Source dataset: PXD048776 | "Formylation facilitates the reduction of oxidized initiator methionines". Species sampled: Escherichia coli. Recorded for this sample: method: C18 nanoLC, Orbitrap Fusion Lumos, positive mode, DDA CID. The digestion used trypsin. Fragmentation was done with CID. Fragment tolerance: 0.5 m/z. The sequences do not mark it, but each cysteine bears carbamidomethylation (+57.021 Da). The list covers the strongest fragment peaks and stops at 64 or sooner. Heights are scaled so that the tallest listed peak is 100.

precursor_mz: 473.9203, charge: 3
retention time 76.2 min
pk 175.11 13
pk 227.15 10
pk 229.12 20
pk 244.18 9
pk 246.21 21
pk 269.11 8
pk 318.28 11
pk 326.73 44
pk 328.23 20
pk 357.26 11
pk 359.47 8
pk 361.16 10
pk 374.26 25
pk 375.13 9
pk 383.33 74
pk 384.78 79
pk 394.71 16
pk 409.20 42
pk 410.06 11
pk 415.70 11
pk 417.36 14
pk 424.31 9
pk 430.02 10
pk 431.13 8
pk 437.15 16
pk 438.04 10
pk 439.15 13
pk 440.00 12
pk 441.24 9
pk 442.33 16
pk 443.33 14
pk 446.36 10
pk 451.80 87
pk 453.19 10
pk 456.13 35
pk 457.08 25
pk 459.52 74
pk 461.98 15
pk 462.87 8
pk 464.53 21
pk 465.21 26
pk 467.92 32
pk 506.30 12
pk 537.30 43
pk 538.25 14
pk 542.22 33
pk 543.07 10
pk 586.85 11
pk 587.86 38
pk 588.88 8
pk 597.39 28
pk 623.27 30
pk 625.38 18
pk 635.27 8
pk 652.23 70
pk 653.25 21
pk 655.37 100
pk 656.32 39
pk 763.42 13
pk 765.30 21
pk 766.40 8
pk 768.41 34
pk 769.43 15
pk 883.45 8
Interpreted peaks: y1 +R 175.11 | y2 +A 246.21 | y3 +Y 409.20 | y4 +Q 537.30 | y4++ 269.11 | y5 +D 652.23 | y5++ 326.73 | y6 +L 765.30 | y6++ 383.33 | y10++ 597.39 | b2 +LI 227.15 | b5 +DEA 542.22 | b6 +L 655.37 | b6++ 328.23 | b7 +L 768.41 | b7++ 384.78 | b8 +D 883.45 | b8++ 442.33 | b9++ +Q 506.30 | b10++ +Y 587.86 | b11++ +A 623.27 | y2-NH3 229.12 | y5-NH3 635.27 | b4-H2O 453.19 | precursor-H2O+++ 467.92 | y3 isotope 410.06 | y4 isotope 538.25 | b5 isotope 543.07 | y5 isotope 653.25 | b6 isotope 656.32 | y6 isotope 766.40 | b7 isotope 769.43
Candidate peptides:
- LIDEALLDQYAR - 99%
PTMs: none
Chemical formula: C63H102N16O21
Share of listed intensity explained: 62%
Bonds covered: 8 of 11
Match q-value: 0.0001
Protein: Periplasmic chaperone PpiD (ppiD, P0ADY1)
Location: 95-106
Species: Escherichia coli
Neutral mass: 1418.739 Da
Order not fixed by the main ion series: D3-A5